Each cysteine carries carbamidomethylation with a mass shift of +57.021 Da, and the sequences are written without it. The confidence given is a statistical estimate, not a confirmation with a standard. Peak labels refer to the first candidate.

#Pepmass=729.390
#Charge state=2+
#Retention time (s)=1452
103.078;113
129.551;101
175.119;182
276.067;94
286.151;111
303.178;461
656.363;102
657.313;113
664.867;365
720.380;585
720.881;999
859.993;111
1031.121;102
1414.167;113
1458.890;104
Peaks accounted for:
ion	m/z
y1	175.119
y2	303.178
y10^2	664.867
b2	286.151
precursor-H2O^2	720.380
precursor-NH3^2	720.881
Proposed peptide: ERELELQKEQR, probability 0.99
Mods: none
Molecular formula: C60H104N20O22
Calculated mass: 1456.7634 Da
Intensity explained: 74%
Bond coverage: 4 of 10
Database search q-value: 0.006

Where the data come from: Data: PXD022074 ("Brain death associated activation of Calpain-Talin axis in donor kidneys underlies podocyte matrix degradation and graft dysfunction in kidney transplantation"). The biological material was derived from Homo sapiens. Experimental condition: run type: fraction series; material: kidney cortex biopsy, pooled; fraction: gel slice 04. Digested with trypsin. Measurements were performed with Q Exactive HF as the instrument.